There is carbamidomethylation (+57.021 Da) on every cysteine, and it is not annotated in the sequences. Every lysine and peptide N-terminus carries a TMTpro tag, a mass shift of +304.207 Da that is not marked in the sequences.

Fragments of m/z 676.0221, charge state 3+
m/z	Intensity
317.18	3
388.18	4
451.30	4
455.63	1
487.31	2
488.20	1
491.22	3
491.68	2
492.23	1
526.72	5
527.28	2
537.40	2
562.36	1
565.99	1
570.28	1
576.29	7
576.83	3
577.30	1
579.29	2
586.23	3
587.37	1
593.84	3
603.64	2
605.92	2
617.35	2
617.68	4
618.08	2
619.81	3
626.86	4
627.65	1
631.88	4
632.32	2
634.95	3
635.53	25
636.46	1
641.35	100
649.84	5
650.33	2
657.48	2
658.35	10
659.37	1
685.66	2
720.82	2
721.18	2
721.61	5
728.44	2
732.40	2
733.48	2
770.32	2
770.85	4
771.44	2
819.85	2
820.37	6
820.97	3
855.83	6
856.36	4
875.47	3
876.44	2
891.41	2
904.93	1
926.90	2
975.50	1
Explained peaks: y3 +AAR 317.18; y4 +A 388.18; y6 +VV 586.23; y8 +AA 728.44; y9 +F 875.47; y15^2 658.35; b9^2 576.29; y6 M+1 587.37
Matches:
1) CDMAGAAAVFAAVVAAAR | 0.90
Formula: C81[13C]7H145N23[15N]2O25S2 | Theoretical neutral mass: 2025.0460 Da | Error: -0.8 ppm | Matched intensity: 11% | Bond coverage: 6 of 17 | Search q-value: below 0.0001 | Protein match: Probable cytosol aminopeptidase (pepA, A0A291Q6F0) | Position in protein: 299-316 | Taxon: Streptomyces formicae | Neutral mass: 2025.044 Da

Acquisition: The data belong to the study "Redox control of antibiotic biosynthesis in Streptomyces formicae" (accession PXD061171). Source organism: Streptomyces formicae. Sample conditions: material: whole-cell biomass; medium: SFM agar; time: 5 days growth. Digestion: trypsin. The instrument was Orbitrap Eclipse, and the fragmentation method was CID. MS2 resolution: low (0.5 m/z tolerance).